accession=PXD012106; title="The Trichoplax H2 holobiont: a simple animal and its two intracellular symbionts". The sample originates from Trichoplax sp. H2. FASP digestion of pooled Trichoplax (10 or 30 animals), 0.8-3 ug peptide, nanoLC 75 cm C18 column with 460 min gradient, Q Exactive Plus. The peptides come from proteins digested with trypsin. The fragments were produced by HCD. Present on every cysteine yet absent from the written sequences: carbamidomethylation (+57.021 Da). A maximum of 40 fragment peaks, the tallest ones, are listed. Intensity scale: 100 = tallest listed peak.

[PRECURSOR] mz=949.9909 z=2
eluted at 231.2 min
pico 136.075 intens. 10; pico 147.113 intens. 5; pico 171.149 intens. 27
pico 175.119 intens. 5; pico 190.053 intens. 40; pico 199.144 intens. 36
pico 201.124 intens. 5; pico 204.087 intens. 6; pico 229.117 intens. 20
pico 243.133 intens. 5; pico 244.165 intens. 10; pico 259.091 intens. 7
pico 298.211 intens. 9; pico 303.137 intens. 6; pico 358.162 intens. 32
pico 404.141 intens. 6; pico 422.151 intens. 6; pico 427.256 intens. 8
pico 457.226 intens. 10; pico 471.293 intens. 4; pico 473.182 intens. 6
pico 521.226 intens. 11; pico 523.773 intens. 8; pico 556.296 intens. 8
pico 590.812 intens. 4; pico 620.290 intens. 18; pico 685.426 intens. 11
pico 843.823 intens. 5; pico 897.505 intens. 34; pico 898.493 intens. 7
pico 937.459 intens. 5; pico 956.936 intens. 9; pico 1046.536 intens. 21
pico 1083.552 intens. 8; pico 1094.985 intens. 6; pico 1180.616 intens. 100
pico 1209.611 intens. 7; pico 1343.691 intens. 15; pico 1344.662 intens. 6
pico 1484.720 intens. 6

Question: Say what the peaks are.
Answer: y1 = 147.11 | y2 = 244.17 | y4 = 471.29 | y6 = 685.43 | y8 = 897.51 | y10 = 1083.55 | y11 = 1180.62 | y11^2 = 590.81 | y12 = 1343.69 | b2 = 199.14 | b3 = 298.21 | b4 = 427.26 | b5 = 556.30 | a2 = 171.15 | int. VE-CO = 201.12 | int. VE = 229.12 | int. EE = 259.09 | int. VEE = 358.16 | int. VVEE = 457.23 | int. VEEY = 521.23 | imm(Y) = 136.08

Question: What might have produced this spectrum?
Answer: VVVEEYPGEPDTLLNPK, 99%

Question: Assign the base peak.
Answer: At m/z 1180.616 the ion is y11, which denotes the last 11 residues (PGEPDTLLNPK), charge 1+.

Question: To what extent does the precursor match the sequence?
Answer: 0.0 ppm, based on a calculated m/z of 949.9909.

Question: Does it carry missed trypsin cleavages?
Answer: None were missed.

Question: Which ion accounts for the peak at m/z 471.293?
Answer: The signal at m/z 471.293 corresponds to y4, namely the last 4 residues (LNPK), charge 1+.